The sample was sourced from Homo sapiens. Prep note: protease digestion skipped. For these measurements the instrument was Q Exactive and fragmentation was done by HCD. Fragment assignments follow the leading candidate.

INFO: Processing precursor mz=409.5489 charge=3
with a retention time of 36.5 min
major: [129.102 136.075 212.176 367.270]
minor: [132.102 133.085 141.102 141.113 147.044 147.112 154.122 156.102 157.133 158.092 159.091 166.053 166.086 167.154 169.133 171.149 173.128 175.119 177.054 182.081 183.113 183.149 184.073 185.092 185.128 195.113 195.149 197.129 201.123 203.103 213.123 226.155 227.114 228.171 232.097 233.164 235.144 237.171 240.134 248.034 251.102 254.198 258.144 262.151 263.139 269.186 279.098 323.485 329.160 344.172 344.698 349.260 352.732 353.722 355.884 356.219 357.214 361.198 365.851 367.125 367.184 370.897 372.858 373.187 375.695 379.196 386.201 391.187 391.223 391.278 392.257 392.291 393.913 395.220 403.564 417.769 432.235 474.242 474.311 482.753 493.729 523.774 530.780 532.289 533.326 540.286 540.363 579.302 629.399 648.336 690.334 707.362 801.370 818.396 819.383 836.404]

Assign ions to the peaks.
175.119 y1; 361.198 y2; 432.235 y3; 579.302 y4; 707.362 y5; 836.404 y6; 482.753 y7^2+; 532.289 y8^2+; 263.139 b2; 648.336 b5; 158.092 y1-NH3; 344.172 y2-NH3; 690.334 y5-NH3; 818.396 y6-H2O; 819.383 y6-NH3; 474.242 y7-NH3^2+; 523.774 y8-NH3^2+; 235.144 a2; 357.214 internal VKE; 386.201 internal KEQ; 136.075 imm(Y); 159.091 imm(W)

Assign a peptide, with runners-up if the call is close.
YVKEQFAWR, 99%